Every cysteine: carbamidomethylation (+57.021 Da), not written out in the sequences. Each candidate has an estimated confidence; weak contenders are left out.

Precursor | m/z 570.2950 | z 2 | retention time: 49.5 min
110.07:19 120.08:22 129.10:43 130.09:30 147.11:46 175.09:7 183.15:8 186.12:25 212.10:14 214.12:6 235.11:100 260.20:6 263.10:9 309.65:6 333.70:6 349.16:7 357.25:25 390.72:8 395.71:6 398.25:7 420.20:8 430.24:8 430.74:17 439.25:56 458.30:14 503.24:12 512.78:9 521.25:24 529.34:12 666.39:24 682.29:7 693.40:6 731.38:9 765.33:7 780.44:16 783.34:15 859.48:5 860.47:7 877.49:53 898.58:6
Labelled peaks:
mz,ion
110.07,imm(H)
120.08,imm(F)
129.10,y1-18
130.09,y1-17
147.11,y1
212.10,int(PN)
235.11,a2
260.20,y2
263.10,b2
333.70,y6^2+
349.16,int(PNH)
357.25,y3
390.72,y7^2+
420.20,int(PNHA)
430.24,y8-18^2+
430.74,y8-17^2+
439.25,y8^2+
458.30,y4
512.78,y9^2+
521.25,int(PNHAT)
529.34,y5
666.39,y6
682.29,b6
765.33,b7-18
780.44,y7
783.34,b7
859.48,y8-18
860.47,y8-17
877.49,y8
Suggested sequence: DFPNHATPIK
Reliability: 0.99
Alternatives: n/a
PTMs: none
Calculated monoisotopic mass: 1138.5771 Da
Error: -1.5 ppm
Explained intensity: 86%
Cleavages seen: 9 of 9
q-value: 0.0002
Source protein: NADPH-dependent glutamate synthase (gltA, A0A857DIQ5)
Location: 268-277
Organism: Dehalobacter restrictus
Precursor neutral mass: 1138.575 Da
Specificity: one end was not made by the enzyme

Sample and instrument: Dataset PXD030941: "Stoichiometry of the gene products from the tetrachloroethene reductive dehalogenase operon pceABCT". The biological material was derived from Dehalobacter restrictus. The proteins had been digested by trypsin. Mass spectrometer Orbitrap Exploris 480, fragmentation HCD.